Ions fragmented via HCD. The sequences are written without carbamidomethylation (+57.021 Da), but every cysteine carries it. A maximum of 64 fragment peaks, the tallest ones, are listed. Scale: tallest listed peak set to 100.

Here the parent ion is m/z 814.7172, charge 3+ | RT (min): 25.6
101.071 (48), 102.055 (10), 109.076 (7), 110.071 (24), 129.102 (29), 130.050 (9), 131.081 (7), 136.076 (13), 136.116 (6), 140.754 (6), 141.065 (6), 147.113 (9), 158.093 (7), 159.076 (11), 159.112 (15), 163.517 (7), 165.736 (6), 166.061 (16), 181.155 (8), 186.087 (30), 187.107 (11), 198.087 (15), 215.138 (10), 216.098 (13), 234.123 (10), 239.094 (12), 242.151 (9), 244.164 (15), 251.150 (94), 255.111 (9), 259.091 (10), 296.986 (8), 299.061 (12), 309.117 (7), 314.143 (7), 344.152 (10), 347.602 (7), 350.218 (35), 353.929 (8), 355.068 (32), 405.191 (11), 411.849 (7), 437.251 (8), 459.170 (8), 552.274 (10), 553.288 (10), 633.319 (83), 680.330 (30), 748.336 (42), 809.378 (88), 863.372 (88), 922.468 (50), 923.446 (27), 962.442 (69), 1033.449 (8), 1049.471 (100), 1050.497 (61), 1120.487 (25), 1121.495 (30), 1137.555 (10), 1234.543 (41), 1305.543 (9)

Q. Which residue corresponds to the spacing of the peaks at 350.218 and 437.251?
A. Gap of 87.033 observed, consistent with residue mass 87.032 for serine (S).

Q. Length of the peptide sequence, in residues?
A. 22 residues in total.

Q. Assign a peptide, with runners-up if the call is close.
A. IHVSDQELQSANASVDDSRLEE [near certain, 99%]

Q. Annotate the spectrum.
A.
1049.47  y9
251.15  b2
809.38  b7
863.37  y7
633.32  y5
962.44  y8
922.47  b8
101.07  immonium Q
748.34  y6
1234.54  y11
350.22  b3
186.09  int AN
680.33  b6
110.07  immonium H
198.09  int QS-H2O
159.11  int VS-CO
216.10  int QS
159.08  int SA
405.19  b7(2+)
187.11  int VS
259.09  y2-H2O
1137.56  b10
552.27  b5
102.06  immonium E
242.15  int LQ
130.05  y1-H2O
437.25  b4
131.08  int SA-CO
158.09  int AN-CO
141.07  int SA-H2O

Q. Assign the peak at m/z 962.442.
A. m/z 962.442: y8, the last 8 residues (VDDSRLEE), charge 1+.

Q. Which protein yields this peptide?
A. Ubiquitin-like modifier-activating enzyme 1 (UBA1, P22314), residues 807 to 828.

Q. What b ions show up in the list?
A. b2, b3, b4, b5, b6, b7, b8 and b10.

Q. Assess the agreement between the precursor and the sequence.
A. Expected m/z 814.7175; deviation -0.4 ppm.